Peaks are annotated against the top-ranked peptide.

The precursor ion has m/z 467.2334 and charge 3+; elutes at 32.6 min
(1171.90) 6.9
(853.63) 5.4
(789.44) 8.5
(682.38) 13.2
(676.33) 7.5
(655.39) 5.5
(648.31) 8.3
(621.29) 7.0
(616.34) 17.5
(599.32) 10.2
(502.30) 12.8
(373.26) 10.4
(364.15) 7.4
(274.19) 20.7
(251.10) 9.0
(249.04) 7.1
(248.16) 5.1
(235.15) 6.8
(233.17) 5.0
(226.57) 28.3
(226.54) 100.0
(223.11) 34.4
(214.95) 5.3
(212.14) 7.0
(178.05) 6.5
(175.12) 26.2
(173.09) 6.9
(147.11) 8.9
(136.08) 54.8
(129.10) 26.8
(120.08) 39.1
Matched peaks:
mz,ion
175.12,y1 +R
274.19,y2 +V
373.26,y3 +V
502.30,y4 +E
616.34,y5 +N
621.29,b5
599.32,y5-NH3
212.14,b2-H2O
120.08,immonium F
136.08,immonium Y
Leading candidate: KTFDEYNEVVR
Confidence: 99%
Lower-ranked matches: nothing close
Formula: C62H94N16O21; Calculated monoisotopic mass: 1398.6779 Da; Intensity explained: 40%; Bonds covered: 6 of 10; Precursor neutral mass: 1398.678 Da; Residues the ladder does not order: K1-E5

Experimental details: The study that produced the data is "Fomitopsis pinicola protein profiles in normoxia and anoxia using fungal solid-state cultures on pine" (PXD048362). The sample was taken from Fomitopsis pinicola. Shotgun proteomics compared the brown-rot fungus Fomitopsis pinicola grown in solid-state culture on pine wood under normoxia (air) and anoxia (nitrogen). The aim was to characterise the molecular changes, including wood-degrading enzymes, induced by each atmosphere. Proteins were proteolysed with trypsin. The mass spectrometer was Orbitrap Exploris 480.